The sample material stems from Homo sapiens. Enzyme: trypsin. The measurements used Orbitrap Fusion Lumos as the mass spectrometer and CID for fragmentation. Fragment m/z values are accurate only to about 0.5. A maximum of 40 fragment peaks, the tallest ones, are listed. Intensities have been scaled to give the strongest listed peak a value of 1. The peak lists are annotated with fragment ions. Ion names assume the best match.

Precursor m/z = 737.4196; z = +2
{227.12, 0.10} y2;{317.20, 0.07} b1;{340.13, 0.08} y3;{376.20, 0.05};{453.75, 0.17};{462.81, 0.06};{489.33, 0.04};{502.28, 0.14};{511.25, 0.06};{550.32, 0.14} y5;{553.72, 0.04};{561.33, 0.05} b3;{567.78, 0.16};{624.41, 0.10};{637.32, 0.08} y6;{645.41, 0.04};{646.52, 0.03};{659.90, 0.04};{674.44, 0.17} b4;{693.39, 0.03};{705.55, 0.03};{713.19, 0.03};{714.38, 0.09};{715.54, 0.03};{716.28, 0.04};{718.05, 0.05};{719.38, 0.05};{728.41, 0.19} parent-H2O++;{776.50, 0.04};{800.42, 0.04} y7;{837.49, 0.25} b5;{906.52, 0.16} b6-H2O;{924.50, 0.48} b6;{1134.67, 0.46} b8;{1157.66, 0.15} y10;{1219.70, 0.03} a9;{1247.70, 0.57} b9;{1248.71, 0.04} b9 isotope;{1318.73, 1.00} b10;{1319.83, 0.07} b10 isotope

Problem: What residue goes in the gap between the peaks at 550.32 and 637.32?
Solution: With a residue mass of 87.03, serine (S) matches the gap of 87.00.

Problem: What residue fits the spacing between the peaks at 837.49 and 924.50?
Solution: The distance between the peaks is 87.01, which fits the residue mass of serine (S), 87.03.

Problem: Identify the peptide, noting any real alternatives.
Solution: (+229.16)-SPFIYSPIIAH (firm, 99%)

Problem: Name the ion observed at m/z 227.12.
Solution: m/z 227.12 represents y2, namely the last 2 residues (AH), charge 1+.